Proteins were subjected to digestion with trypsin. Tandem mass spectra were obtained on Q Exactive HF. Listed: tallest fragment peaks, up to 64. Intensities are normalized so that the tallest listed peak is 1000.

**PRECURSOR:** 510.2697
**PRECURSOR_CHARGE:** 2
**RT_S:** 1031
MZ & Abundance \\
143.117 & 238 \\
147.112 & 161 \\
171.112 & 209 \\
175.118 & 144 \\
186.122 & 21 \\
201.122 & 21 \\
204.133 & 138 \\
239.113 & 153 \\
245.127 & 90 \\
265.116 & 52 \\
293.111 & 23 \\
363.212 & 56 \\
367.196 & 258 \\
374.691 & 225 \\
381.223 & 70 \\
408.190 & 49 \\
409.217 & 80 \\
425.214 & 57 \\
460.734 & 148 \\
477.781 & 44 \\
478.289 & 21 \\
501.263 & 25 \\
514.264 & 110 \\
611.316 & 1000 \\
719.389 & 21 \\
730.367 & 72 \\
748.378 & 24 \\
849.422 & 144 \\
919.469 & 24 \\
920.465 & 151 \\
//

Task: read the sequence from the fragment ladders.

Precursor (2+) at m/z 510.2697: neutral mass 1018.525 Da.

Starting from water plus a proton (19.018), the y series reads from the C-terminus:
y1 147.112: +128.094 = K
y2 204.133: +57.021 = G
y3 367.196: +163.063 = Y
y4 514.264: +147.068 = F
y5 611.316: +97.052 = P
y6 748.378: +137.062 = H
y7 849.422: +101.044 = T
y8 920.465: +71.043 = A
Delta (MH+ - last y): 99.07 = V

We read the b series from the N-terminus, starting from a proton (1.007):
b2 171.112: +170.105 = a gap that could be A + V, or G + L/I
b4 409.217: +238.105 = a gap that could be H + T

The matched peptide is VATHPFYGK, calculated mass 1018.524 Da.

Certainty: 99%
Labelled peaks:
- a2, 143.117
- y1, 147.112
- b2, 171.112
- y2-H2O, 186.122
- y2, 204.133
- int TH, 239.113
- int PF, 245.127
- y3, 367.196
- y6++, 374.691
- a4, 381.223
- int PFY, 408.190
- b4, 409.217
- y7++, 425.214
- y8++, 460.734
- precursor-H2O++, 501.263
- y4, 514.264
- y5, 611.316
- y6, 748.378
- y7, 849.422
- y8, 920.465